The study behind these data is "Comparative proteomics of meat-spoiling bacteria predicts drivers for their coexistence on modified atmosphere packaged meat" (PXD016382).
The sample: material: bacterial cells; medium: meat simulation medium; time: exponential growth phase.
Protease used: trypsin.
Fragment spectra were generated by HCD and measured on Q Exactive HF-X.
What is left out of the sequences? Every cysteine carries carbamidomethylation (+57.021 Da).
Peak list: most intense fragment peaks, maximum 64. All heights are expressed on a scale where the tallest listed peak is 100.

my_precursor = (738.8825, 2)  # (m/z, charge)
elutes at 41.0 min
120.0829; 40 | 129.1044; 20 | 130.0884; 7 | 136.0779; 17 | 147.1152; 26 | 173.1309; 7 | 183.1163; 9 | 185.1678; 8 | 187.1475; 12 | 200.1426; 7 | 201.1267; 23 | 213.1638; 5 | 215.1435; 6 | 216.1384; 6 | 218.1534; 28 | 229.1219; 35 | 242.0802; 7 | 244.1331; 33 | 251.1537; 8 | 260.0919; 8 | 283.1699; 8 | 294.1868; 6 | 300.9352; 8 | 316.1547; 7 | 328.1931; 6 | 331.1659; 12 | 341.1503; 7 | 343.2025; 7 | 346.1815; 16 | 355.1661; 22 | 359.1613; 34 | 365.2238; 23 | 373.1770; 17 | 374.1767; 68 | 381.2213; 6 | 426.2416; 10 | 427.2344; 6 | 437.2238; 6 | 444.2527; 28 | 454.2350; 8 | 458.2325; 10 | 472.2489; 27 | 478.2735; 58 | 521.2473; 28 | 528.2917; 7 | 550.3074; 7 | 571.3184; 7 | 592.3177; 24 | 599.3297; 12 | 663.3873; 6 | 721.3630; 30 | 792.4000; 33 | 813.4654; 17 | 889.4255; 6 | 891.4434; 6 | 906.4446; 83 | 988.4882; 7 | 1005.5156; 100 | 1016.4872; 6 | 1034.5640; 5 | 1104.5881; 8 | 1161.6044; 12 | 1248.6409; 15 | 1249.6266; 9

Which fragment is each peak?
- y1 +K, 147.1152
- y2 +F, 294.1868
- y3 +S, 381.2213
- y4 +P, 478.2735
- y5 +N, 592.3177
- y6 +E, 721.3630
- y7 +A, 792.4000
- y8 +N, 906.4446
- y9 +V, 1005.5156
- y10 +V, 1104.5881
- y11 +G, 1161.6044
- y12 +S, 1248.6409
- b2 +LD, 229.1219
- b3 +S, 316.1547
- b4 +G, 373.1770
- b5 +V, 472.2489
- b6 +V, 571.3184
- y1-H2O, 129.1044
- y1-NH3, 130.0884
- y8-NH3, 889.4255
- y9-NH3, 988.4882
- b4-H2O, 355.1661
- b5-H2O, 454.2350
- a2, 201.1267
- a5, 444.2527
- DSG-H2O internal, 242.0802
- SGV internal, 244.1331
- DSG internal, 260.0919
- ENP internal, 341.1503
- SGVV internal, 343.2025
- DSGV internal, 359.1613
- Imm-F, 120.0829

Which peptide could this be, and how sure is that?
LDSGVVNAENPSFK (0.99)

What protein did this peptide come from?
tRNA pseudouridine synthase B (truB, A0A2X0QRZ1, Brochothrix thermosphacta), residues 153 to 166.

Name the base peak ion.
The signal at m/z 1005.5156 corresponds to y9, namely the last 9 residues (VNAENPSFK), charge 1+.

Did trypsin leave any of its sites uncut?
None.

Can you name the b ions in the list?
b2, b3, b4, b5 and b6.